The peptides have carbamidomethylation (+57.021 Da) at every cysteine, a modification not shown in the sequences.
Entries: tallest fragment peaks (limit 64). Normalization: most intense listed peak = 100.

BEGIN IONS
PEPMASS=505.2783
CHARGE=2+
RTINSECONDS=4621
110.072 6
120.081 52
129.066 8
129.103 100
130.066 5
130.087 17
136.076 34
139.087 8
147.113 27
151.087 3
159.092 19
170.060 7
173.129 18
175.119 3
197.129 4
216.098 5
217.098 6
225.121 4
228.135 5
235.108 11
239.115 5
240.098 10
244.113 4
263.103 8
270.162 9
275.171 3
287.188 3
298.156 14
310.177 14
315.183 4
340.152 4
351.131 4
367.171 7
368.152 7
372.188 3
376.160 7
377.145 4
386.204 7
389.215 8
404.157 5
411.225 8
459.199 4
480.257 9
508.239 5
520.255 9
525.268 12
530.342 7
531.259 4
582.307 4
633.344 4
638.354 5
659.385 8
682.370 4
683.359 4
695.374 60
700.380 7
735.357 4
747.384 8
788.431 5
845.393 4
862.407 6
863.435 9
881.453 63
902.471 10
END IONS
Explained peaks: 147.113 is y(1) +K; 310.177 is y(2) +Y; 411.225 is y(3) +T; 525.268 is y(4) +N; 638.354 is y(5) +I; 695.374 is y(6) +G; 881.453 is y(7) +W; 315.183 is b(2) +KW; 700.380 is b(6); 863.435 is b(7) +Y; 129.103 is y(1)-H2O; 130.087 is y(1)-NH3; 508.239 is y(4)-NH3; 298.156 is b(2)-NH3; 582.307 is b(5)-NH3; 682.370 is b(6)-H2O; 683.359 is b(6)-NH3; 287.188 is a(2); 216.098 is internal-NT; 228.135 is internal-IN; 386.204 is internal-GINT; 136.076 is imm Y; 159.092 is imm W
Potential peptides: {"KWGINTYK": "very strong, 99%"}
Elemental formula: C48H72N12O12; Bond coverage: 7 of 7; Source protein: Arfaptin-2 (ARFIP2, P53365); Species: Homo sapiens; Neutral mass: 1008.542 Da; Order not shown by the fragments: none

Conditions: The sample was sourced from Homo sapiens. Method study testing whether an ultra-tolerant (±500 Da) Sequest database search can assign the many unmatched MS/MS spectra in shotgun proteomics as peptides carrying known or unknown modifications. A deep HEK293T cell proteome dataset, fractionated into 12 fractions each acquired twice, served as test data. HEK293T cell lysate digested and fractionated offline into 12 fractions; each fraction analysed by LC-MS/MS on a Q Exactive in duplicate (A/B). Recorded for this sample: strain: HEK293T; material: cells; method: Q Exactive, data-dependent MS/MS. The protease used was trypsin. Fragmentation type: HCD.